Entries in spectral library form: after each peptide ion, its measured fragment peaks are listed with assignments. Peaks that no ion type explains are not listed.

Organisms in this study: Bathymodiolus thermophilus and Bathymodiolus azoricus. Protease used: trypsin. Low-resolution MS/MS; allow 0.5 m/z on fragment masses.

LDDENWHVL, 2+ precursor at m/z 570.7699
x:1028.5 rel:6 label:y8 13C; x:1027.6 rel:24 label:y8; x:1010.4 rel:4 label:b8 13C; x:1009.6 rel:9 label:b8; x:992.5 rel:4 label:b8-17; x:913.4 rel:43 label:y7 13C; x:912.5 rel:95 label:y7; x:911.4 rel:4 label:b7 13C;
x:910.5 rel:16 label:b7; x:894.5 rel:5 label:y7-18; x:893.5 rel:3 label:b7-17; x:798.6 rel:6 label:y6 13C; x:797.5 rel:12 label:y6; x:774.4 rel:4 label:b6 13C; x:773.4 rel:13 label:b6; x:757.5 rel:4 label:b6-17 13C;
x:756.4 rel:9 label:b6-17; x:669.5 rel:9 label:y5 13C; x:668.5 rel:44 label:y5; x:588.3 rel:3 label:b5 13C; x:587.3 rel:13 label:b5; x:562.0 rel:100 label:precursor-18^2+; x:555.4 rel:11 label:y4 13C; x:554.4 rel:40 label:y4;
x:505.4 rel:49 label:b8^2+ or y8-18^2+; x:473.2 rel:19 label:b4; x:369.4 rel:5 label:y3 13C; x:368.3 rel:39 label:y3; x:344.3 rel:14 label:b3; x:231.3 rel:4 label:y2; x:229.2 rel:23 label:b2; x:201.2 rel:7 label:a2
Confidence: very strong, 99%